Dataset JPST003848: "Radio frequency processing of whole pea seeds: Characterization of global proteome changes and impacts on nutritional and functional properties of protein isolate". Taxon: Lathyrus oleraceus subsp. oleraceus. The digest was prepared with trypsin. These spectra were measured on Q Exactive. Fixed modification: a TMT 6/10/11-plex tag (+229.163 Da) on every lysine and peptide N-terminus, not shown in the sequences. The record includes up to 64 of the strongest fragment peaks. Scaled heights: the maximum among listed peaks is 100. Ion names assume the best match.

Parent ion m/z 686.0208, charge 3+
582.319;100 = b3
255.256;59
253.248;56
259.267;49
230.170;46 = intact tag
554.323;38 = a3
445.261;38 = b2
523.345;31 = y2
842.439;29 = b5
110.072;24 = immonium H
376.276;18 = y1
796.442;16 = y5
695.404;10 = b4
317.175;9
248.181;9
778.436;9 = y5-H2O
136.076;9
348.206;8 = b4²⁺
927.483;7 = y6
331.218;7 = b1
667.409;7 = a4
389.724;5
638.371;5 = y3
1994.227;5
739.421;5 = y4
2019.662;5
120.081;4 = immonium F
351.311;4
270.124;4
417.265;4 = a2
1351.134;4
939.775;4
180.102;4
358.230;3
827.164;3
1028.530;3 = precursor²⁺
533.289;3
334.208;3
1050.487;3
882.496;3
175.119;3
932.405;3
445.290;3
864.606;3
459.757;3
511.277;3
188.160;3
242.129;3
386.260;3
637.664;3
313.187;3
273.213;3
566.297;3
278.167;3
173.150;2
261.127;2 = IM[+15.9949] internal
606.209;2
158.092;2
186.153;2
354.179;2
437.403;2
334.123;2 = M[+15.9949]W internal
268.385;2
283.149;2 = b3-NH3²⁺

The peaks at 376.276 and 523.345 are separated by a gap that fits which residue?
A gap of 147.069 fits phenylalanine (F), residue mass 147.068.

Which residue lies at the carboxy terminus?
K, that is, lysine.

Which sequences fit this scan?
  TNHIM[+15.9949]WTMGTDFK - high

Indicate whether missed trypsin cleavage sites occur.
Count: 0.

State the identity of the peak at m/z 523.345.
The peak at m/z 523.345 is y2: the last 2 residues (FK), charge 1+.